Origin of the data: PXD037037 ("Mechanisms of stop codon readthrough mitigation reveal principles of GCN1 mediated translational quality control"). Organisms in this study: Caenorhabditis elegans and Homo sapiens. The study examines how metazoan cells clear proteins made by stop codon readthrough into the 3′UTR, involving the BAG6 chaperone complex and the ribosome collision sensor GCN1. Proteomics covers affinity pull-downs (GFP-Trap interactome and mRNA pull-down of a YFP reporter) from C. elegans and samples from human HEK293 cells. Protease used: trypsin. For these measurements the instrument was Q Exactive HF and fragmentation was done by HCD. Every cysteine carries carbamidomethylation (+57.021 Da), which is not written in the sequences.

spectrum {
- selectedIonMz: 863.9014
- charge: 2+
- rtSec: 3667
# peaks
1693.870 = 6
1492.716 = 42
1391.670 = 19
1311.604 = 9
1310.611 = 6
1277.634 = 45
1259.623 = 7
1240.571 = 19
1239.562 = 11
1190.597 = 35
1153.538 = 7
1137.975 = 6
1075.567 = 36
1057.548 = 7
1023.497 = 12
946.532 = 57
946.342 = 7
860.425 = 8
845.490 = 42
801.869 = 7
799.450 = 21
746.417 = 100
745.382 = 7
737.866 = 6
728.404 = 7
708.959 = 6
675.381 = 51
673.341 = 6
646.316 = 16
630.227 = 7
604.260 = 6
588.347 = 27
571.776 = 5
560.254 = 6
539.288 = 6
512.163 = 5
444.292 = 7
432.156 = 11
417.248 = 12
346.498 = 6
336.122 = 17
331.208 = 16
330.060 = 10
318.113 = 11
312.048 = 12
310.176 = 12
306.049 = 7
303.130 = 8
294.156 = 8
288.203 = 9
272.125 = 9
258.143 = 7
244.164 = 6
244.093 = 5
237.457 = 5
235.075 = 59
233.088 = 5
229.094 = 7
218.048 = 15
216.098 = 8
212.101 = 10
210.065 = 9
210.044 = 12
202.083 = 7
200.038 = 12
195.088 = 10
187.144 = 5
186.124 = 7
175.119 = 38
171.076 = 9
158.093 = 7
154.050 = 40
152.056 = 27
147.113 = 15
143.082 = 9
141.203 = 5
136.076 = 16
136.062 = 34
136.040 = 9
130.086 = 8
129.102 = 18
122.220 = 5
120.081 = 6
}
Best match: SM[+15.9949]TNSDETVASGSLGVR
Certainty: 0.99
Mods: oxidation on M2
Formula: C67H115N21O30S
Error: +2.5 ppm
Intensity explained: 55%
Cleavages seen: 13 of 16
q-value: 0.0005
Protein match: Uncharacterized protein R144.12 (R144.12, Q629J5)
Position in protein: 96-112
Measured neutral mass: 1725.788 Da
Fragment assignments: y1-NH3+ = 158.093 | b2-CH4SO+ = 171.076 | y1+ = 175.119 | NS internal = 202.083 | TN internal = 216.098 | b2+ = 235.075 | VAS internal = 258.143 | b3-CH4SO+ = 272.125 | TNS internal = 303.130 | b3-H2O+ = 318.113 | y3+ = 331.208 | b3+ = 336.122 | b4-H2O+ = 432.156 | y4+ = 444.292 | y6+ = 588.347 | y7+ = 675.381 | y8-H2O+ = 728.404 | y15-H2O++ = 737.866 | y8+ = 746.417 | y9+ = 845.490 | y10+ = 946.532 | y11-H2O+ = 1057.548 | y11+ = 1075.567 | y12+ = 1190.597 | y13-H2O+ = 1259.623 | y13+ = 1277.634 | y14+ = 1391.670 | y15+ = 1492.716